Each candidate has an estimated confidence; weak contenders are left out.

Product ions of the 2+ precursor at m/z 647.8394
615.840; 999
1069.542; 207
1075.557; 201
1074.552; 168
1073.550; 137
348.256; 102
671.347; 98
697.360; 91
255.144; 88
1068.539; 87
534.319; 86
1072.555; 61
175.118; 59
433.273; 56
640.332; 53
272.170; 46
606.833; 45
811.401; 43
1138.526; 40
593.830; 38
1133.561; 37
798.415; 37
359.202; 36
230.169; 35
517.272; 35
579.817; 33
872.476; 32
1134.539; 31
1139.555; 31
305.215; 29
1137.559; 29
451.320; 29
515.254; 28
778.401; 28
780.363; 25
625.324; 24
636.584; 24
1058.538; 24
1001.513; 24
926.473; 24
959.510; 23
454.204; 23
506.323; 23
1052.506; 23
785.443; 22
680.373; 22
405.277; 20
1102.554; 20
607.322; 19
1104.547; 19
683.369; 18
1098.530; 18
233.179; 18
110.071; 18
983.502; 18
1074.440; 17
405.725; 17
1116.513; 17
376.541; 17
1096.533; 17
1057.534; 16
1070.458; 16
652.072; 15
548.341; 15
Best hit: (+304.21)-QTPM(+15.99)ASSPR - moderate; else (+304.21)-QTP(+15.99)MASSPR - very weak
Localization is not certain.
Source protein: Heterochromatin protein 1-binding protein 3 (HP1BP3, Q5SSJ5) | Protein positions: 150-158 | Taxon: Homo sapiens
Peak identities under the best match:
y1 175.118
y2-NH3 255.144
y2 272.170
cleaved tag 305.215
y3 359.202
a1 405.277
b1 433.273
a2 506.323
y5 517.272
b2 534.319
precursor-CH4SO++ 615.840
y7-CH4SO 697.360
b4 778.401
b5-CH4SO 785.443
b6-CH4SO 872.476
b7-CH4SO 959.510
b8-H2O 1102.554

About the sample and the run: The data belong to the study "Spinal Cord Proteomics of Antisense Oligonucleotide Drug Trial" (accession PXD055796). The sample material stems from Homo sapiens. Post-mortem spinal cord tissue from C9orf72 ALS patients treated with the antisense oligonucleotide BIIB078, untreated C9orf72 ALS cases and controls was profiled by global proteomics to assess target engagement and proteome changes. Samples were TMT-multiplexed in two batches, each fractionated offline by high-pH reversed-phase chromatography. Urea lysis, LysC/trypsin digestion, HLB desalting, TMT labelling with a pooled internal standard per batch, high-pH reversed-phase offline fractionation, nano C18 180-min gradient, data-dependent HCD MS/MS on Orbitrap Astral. The sample: run type: fraction series; material: spinal cord tissue; extract: high-pH reversed-phase peptide fraction; fraction: 56. Enzymatic digestion was performed using trypsin. Run on Orbitrap Astral, fragmented with HCD.